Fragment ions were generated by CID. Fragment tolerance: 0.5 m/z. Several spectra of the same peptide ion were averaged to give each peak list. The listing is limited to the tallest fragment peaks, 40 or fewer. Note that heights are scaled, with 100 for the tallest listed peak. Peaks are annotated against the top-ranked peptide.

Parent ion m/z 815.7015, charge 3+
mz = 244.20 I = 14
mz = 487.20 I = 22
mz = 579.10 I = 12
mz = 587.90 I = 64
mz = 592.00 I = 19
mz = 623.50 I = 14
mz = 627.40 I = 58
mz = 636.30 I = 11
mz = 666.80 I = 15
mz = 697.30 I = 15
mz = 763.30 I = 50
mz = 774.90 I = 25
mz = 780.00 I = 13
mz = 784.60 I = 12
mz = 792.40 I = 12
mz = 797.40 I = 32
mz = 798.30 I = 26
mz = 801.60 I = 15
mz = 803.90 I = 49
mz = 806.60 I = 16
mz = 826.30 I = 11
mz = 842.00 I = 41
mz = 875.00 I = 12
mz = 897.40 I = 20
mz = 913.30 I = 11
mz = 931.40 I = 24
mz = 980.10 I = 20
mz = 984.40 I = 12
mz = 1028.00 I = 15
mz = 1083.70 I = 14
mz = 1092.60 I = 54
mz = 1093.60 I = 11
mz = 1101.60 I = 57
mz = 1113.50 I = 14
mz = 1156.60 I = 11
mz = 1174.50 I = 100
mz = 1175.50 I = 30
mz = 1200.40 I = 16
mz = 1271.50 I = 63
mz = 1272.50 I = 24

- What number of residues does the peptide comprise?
  It contains 23 residues.

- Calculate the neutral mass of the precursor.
  The m/z less the proton mass (1.00728), all multiplied by 3, is 2444.083 Da.

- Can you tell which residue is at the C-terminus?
  Lysine, K.

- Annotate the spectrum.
  y7 763.30 | y11 1174.50 | y11++ 587.90 | y12++ +A 623.50 | y13++ +S 666.80 | y15++ +SE 774.90 | y17++ +EA 875.00 | y18++ +I 931.40 | y19++ +P 980.10 | b4 487.20 | b6 +PI 697.30 | b7 +E 826.30 | b8 +A 897.40 | b9 +S 984.40 | b10 +E 1113.50 | b11 +S 1200.40 | b12 +A 1271.50 | b12++ 636.30 | b15++ +PTN 792.40 | b16++ +V 842.00 | b11-H2O++ 592.00 | b12-H2O++ 627.40 | b20-H2O++ 1028.00 | b21-H2O++ or y21-H2O++ 1092.60 | y21++ or b21++ 1101.60 | y11 13C 1175.50 | b12 13C 1272.50

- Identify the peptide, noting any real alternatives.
  NENEPIEASESAPTNVSDSTEPK, probability 99%

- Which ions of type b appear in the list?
  b4, b6, b7, b8, b9, b10, b11, b12, b15 and b16.

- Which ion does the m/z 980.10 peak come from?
  Peak at m/z 980.10, assigned y19++: the last 19 residues (PIEASESAPTNVSDSTEPK), charge 2+.